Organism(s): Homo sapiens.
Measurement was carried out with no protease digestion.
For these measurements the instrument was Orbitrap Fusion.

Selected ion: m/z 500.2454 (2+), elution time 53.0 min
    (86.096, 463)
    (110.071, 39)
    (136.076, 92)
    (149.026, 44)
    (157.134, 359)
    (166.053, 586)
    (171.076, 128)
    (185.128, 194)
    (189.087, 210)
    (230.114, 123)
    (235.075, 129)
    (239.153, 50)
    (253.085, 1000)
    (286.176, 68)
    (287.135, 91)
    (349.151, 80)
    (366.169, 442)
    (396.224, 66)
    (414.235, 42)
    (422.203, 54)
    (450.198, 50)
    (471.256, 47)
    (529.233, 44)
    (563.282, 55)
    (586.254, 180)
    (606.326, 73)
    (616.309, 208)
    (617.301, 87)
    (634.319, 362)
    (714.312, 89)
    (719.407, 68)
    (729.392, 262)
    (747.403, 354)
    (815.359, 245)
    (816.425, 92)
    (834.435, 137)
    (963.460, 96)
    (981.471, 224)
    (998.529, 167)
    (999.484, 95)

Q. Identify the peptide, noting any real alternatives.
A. ALTQGYISM[Oxidation], probability 99%

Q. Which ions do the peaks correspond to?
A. 86.10 imm. L/I; 136.08 imm. Y; 157.13 a2; 166.05 y1; 185.13 b2; 189.09 y2-CH4SO; 230.11 int TQ; 235.08 y2-H2O; 253.09 y2; 286.18 b3; 287.14 int TQG; 349.15 int QGY; 366.17 y3; 396.22 b4-H2O; 414.24 b4; 450.20 int TQGY; 471.26 b5; 529.23 y4; 586.25 y5; 606.33 a6; 616.31 b6-H2O; 634.32 b6; 714.31 y6; 719.41 a7; 729.39 b7-H2O; 747.40 b7; 815.36 y7; 816.43 b8-H2O; 834.44 b8; 999.48 precursor

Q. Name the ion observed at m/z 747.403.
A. At m/z 747.403: b7, corresponding to the first 7 residues (ALTQGYI), charge 1+.